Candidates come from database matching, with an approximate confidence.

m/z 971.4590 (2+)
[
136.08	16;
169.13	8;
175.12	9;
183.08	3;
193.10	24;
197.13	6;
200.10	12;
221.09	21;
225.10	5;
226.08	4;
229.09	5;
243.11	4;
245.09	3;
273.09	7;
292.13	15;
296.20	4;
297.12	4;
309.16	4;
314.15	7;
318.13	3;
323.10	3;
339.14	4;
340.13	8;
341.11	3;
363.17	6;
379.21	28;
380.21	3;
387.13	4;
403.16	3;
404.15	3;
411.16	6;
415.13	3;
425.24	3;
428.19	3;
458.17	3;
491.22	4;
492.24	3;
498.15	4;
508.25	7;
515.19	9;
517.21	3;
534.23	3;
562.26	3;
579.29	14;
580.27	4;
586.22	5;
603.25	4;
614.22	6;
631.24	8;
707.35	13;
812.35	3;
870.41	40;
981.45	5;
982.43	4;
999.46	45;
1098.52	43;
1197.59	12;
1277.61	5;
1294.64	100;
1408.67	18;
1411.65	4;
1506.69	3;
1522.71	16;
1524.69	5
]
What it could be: {"GYAQNNPVVEYQAEGFR": 0.99}
Formula: C86H124N24O28; Share of listed intensity explained: 81%; Backbone bonds with an ion: 14 of 16; Species: Streptococcus pneumoniae; Observed mass: 1940.903 Da
Assigned peaks: {"Y immonium": 136.08, "internal PV-28": 169.13, "y1": 175.12, "a2": 193.10, "internal PV": 197.13, "internal AQ": 200.10, "b2": 221.09, "internal NN": 229.09, "internal QN": 243.11, "b3": 292.13, "internal PVV": 296.20, "internal AQN": 314.15, "internal YAQ": 363.17, "y3": 379.21, "b4-17": 403.16, "internal PVVE": 425.24, "internal AQNN": 428.19, "y4-17": 491.22, "y4": 508.25, "b5-17": 517.21, "b5": 534.23, "y5-17": 562.26, "y5": 579.29, "b6-17": 631.24, "y6": 707.35, "y7": 870.41, "y8-18": 981.45, "y8-17": 982.43, "y8": 999.46, "y9": 1098.52, "y10": 1197.59, "y11-17": 1277.61, "y11": 1294.64, "y12": 1408.67, "y13": 1522.71}

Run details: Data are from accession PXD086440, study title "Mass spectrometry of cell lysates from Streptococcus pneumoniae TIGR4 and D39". Species listed for the study: Streptococcus pneumoniae TIGR4 and Streptococcus pneumoniae D39. Conditions of this sample: strain: TIGR4; genotype: wild type; material: cell lysate; extract: size-exclusion fractions 4-5, >10 kDa, SDS-PAGE band. The sample was digested using trypsin. Spectrometer: Q Exactive HF.